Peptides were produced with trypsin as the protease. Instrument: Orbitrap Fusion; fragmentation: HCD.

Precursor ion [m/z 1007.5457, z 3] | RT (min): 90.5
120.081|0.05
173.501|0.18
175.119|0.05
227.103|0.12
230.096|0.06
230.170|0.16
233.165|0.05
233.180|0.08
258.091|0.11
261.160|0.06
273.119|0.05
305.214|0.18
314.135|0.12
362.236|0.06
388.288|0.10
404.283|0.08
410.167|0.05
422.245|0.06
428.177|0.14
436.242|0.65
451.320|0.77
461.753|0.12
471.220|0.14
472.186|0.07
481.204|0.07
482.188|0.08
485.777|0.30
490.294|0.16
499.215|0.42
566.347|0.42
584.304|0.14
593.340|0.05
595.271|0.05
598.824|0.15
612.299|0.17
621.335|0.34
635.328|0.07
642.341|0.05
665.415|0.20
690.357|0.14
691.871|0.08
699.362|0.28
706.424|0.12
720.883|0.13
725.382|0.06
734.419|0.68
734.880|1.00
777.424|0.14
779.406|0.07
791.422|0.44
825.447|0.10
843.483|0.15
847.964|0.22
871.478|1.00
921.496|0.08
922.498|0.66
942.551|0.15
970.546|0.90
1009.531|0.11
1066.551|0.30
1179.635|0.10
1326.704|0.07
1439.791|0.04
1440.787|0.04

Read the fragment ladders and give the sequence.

Neutral precursor mass: 3019.615 Da, from m/z 1007.5457 at charge 3+.

y ions read from the C-terminal end; the starting point is water plus a proton (19.018):
y1 451.320: +432.302 = K(+304.21)
y2 566.347: +115.027 = D
y3 665.415: +99.068 = V
y4 825.447: +160.032 = C(+57.02)
y5 922.498: +97.051 = P
y6 1009.531: +87.033 = S
y7 1066.551: +57.020 = G
y8 1179.635: +113.084 = L/I
y9 1326.704: +147.069 = F
y10 1439.791: +113.087 = L/I
The whole peptide (MH+) lies 1580.83 above the last y ion, matching a gap of unknown composition

In the b series, reading runs from the N-terminus and begins at a proton (1.007):
b1 362.236: +361.229 = G with the terminal +304.21
b2 490.294: +128.058 = Q
b3 621.335: +131.041 = M
b4 734.419: +113.084 = L/I
b5 871.478: +137.059 = H
b6 970.546: +99.068 = V

Given the precursor mass, the b ion at 970.546 and the y ion at 1439.791 break bonds that are 611.29 apart: a gap of unknown composition

What the steps support is [TMTpro]-GQMLHV(611.29 Da)LFLGSPC[Carbamidomethyl]VDK[TMTpro]; they leave the rest open. Any L could be I.

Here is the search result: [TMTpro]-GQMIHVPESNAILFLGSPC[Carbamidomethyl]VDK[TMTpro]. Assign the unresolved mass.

The gap of 611.29 is PESNAI, calculated 611.291.
Peptide mass: 3019.612 Da (calculated).

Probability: 0.99
Explained peaks: 451.320 -> y1, 566.347 -> y2, 665.415 -> y3, 825.447 -> y4, 922.498 -> y5, 461.753 -> y5²⁺, 1009.531 -> y6, 1066.551 -> y7, 1179.635 -> y8, 1326.704 -> y9, 1439.791 -> y10, 362.236 -> b1, 490.294 -> b2, 621.335 -> b3, 734.419 -> b4, 871.478 -> b5, 436.242 -> b5²⁺, 970.546 -> b6, 485.777 -> b6²⁺, 598.824 -> b8²⁺, 642.341 -> b9²⁺, 699.362 -> b10²⁺, 734.880 -> b11²⁺, 791.422 -> b12²⁺, 847.964 -> b13²⁺, 921.496 -> b14²⁺, 690.357 -> b10-H2O²⁺, 593.340 -> a3, 706.424 -> a4, 843.483 -> a5, 942.551 -> a6, 227.103 -> internal PE, 230.096 -> internal PC[Carbamidomethyl]-CO, 233.165 -> internal LF-CO, 258.091 -> internal PC[Carbamidomethyl], 261.160 -> internal LF, 273.119 -> internal SNA, 314.135 -> internal PES, 428.177 -> internal PESN, 472.186 -> internal PC[Carbamidomethyl]VD, 499.215 -> internal PESNA, 612.299 -> internal PESNAI, 120.081 -> imm F, 305.214 -> cleaved tag, 1440.787 -> y10 M+1